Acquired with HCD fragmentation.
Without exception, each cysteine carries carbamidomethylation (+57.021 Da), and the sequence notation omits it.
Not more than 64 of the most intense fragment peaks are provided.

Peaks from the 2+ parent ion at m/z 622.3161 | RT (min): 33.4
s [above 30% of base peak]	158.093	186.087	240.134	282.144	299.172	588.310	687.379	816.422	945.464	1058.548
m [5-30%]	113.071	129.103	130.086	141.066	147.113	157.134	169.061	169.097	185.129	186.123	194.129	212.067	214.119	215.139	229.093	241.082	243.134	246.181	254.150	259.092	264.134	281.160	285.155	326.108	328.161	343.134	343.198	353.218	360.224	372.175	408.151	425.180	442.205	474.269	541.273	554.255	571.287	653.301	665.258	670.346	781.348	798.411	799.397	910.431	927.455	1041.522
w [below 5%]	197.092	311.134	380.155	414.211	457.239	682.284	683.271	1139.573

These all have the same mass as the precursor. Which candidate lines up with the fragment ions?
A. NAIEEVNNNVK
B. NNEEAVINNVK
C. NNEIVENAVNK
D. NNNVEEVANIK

The answer is A. b and y ions with a match: 11 for A, 5 for B, 3 for C and 4 for D.

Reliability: 99%
Annotation: 129.103 -> y1-H2O; 130.086 -> y1-NH3; 147.113 -> y1; 157.134 -> int(AI-CO); 158.093 -> a2; 169.061 -> b2-NH3; 185.129 -> int(AI); 186.087 -> b2; 186.123 -> int(VN-CO); 214.119 -> int(VN); 215.139 -> int(IE-CO); 229.093 -> int(NN); 241.082 -> int(EE-H2O); 243.134 -> int(IE); 246.181 -> y2; 259.092 -> int(EE); 281.160 -> b3-H2O; 282.144 -> b3-NH3; 299.172 -> b3; 328.161 -> int(VNN); 343.134 -> int(NNN); 343.198 -> y3-NH3; 360.224 -> y3; 372.175 -> int(IEE); 442.205 -> int(VNNN); 457.239 -> y4-NH3; 474.269 -> y4; 571.287 -> y5-NH3; 588.310 -> y5; 670.346 -> y6-NH3; 687.379 -> y6; 798.411 -> y7-H2O; 799.397 -> y7-NH3; 816.422 -> y7; 927.455 -> y8-H2O; 945.464 -> y8; 1041.522 -> y9-NH3; 1058.548 -> y9